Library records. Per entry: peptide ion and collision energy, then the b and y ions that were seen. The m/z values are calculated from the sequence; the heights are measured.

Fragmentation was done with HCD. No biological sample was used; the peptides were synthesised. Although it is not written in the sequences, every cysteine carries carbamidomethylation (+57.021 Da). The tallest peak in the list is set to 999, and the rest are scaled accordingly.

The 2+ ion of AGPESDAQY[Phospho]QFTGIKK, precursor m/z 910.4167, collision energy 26
147.1128 30 y1
226.1186 70 b3
275.2078 190 y2
355.1612 100 b4
388.2918 30 y3
442.1932 30 b5
445.3133 120 y4
546.3610 100 y5
557.2202 160 b6
628.2573 90 b7
693.4294 120 y6
733.3398 210 y12^2
756.3159 90 b8
797.8611 20 y13^2
821.4880 80 y7
837.3640 170 b15^2
846.3875 999 y14^2
874.8982 220 y15^2
999.3455 60 b9
1064.5176 190 y8
1127.4041 40 b10
1192.5762 120 y9
1263.6133 330 y10
1274.4725 60 b11
1375.5203 30 b12
1378.6403 180 y11
1465.6722 170 y12
1545.6257 70 b14

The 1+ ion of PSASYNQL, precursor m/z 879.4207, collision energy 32
185.0921 360 b2
256.1292 669 b3
260.1605 350 y2
343.1612 999 b4
374.2034 300 y3
506.2245 500 b5
537.2667 120 y4
620.2675 719 b6
624.2988 80 y5
748.3260 659 b7
782.3679 40 y7

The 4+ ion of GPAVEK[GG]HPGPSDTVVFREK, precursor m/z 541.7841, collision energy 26
147.1128 70 y1
155.0815 250 b2
226.1186 240 b3
325.1870 100 b4
339.7003 180 y5^2
389.2345 60 y6^2
417.2169 90 b7^2
439.7584 190 y7^2
444.5700 320 y12^3
529.2705 60 b15^3
570.9689 130 y14^3
579.3250 360 y4
589.3142 170 y10^2
613.9831 300 y15^3
617.8250 80 y11^2
643.8098 270 b12^2
647.0059 779 y16^3
666.3513 340 y12^2
670.6849 999 y17^3
673.3412 90 b18^3
678.3933 629 y5
694.3337 470 b13^2
734.8808 100 y13^2
743.8679 310 b14^2
833.4265 200 b7
920.4710 80 y15^2
1387.6600 60 b13

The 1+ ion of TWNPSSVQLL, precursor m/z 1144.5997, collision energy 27
288.1343 200 b2
373.2445 100 y3
402.1772 200 b3
472.3130 50 y4
586.2620 90 b5
673.2940 110 b6
743.4298 999 y7
772.3624 270 b7
857.4727 180 y8
900.4210 230 b8
1013.5051 300 b9

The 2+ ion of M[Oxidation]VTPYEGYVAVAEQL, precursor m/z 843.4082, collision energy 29
132.1019 110 y1
247.1111 609 b2
260.1605 999 y2
348.1588 639 b3
389.2031 210 y3
460.2402 240 y4
559.3086 130 y5
608.2748 90 b5
630.3457 110 y6
729.4141 40 y7
737.3174 190 b6
794.3389 160 b7
957.4022 649 b8
1056.4707 490 b9
1127.5078 949 b10
1226.5762 380 b11
1297.6133 160 b12
1338.6576 90 y12
1426.6559 70 b13

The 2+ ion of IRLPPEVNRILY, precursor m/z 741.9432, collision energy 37
182.0812 71 y1
270.1924 654 b2
295.1652 83 y2
353.7159 24 b6^2
383.2765 297 b3
403.2502 24 b7^2
460.2716 59 b8^2
480.3293 36 b4
502.2822 107 y8^2
538.3222 464 b9^2
550.8086 476 y9^2
564.3504 48 y4
594.8642 95 b10^2
651.4062 131 b11^2
685.4012 95 y11^2
706.4246 404 b6
777.4617 226 y6
805.4930 190 b7
906.5043 59 y7
919.5359 143 b8
1003.5571 392 y8
1100.6099 999 y9
1213.6940 428 y10

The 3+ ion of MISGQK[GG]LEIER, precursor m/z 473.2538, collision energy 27
175.1190 140 y1
245.1318 280 b2
304.1616 150 y2
332.1638 40 b3
417.2456 370 y3
451.2587 120 y6^2
517.2439 30 b5
543.7988 180 y8^2
546.2882 659 y4
587.3148 999 y9^2
643.8568 270 y10^2
659.3723 629 y5
759.3818 30 b6
901.5101 250 y6
1086.5902 50 y8
1173.6222 30 y9

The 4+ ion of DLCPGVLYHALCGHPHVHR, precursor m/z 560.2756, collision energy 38
175.1190 500 y1
229.1183 250 b2
274.6562 100 y4^2
312.1779 210 y2
323.1826 300 y5^2
389.1489 110 b3
411.2463 230 y3
440.8879 90 y11^3
495.2423 50 y12^3
500.2381 70 y8^2
532.9370 20 y13^3
548.3052 150 y4
556.7802 120 y9^2
565.9598 20 y14^3
584.9670 20 y15^3
592.2987 320 y10^2
617.3179 50 y16^3
645.3580 999 y5
660.8282 380 y11^2
742.3599 190 y12^2
782.4169 60 y6
798.9019 100 y13^2
839.4384 150 y7
848.4361 30 y14^2
876.9468 50 y15^2
999.4690 170 y8
1112.5531 170 y9
1183.5902 190 y10
1320.6490 20 y11

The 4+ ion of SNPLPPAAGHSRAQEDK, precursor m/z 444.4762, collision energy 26
147.1128 20 y1
202.0822 150 b2
262.1397 30 y2
299.1350 10 b3
422.8777 70 y12^3
455.2286 999 y13^3
492.9233 10 y14^3
514.2494 20 y9^2
525.2742 30 y15^3
549.7679 30 y10^2
585.2865 40 y11^2
633.8129 220 y12^2
682.3393 490 y13^2
738.8813 10 y14^2

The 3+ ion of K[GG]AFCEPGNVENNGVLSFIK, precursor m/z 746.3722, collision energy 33
147.1128 220 y1
260.1969 190 y2
314.1823 220 b2
407.2653 230 y3
452.7027 40 b7^2
461.2507 330 b3
494.2973 500 y4
509.7242 120 b8^2
559.2584 160 b9^2
607.3813 579 y5
621.2814 210 b4
706.4498 110 y6
744.3963 100 y14^2
750.3239 999 b5
763.4713 490 y7
847.3767 60 b6
877.5142 330 y8
904.3982 250 b7
991.5571 699 y9
1018.4411 470 b8
1117.5095 140 b9
1120.5997 709 y10
1219.6681 170 y11
1246.5521 50 b10
1333.7111 60 y12

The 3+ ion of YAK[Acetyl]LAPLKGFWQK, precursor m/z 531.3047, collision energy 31
147.1128 230 y1
235.1077 240 b2
275.1714 70 y2
397.2214 110 y6^2
405.2133 519 b3
461.2507 130 y3
502.2898 769 y8^2
518.2973 130 b4
537.8083 509 y9^2
589.3344 240 b5
594.3504 420 y10^2
608.3191 60 y4
665.3406 619 y5
679.4032 999 y11^2
686.3872 30 b6
714.9218 909 y12^2
793.4355 320 y6
799.4713 30 b7
906.5196 130 y7
1003.5724 689 y8
1074.6095 390 y9
1131.6561 20 b10
1187.6935 190 y10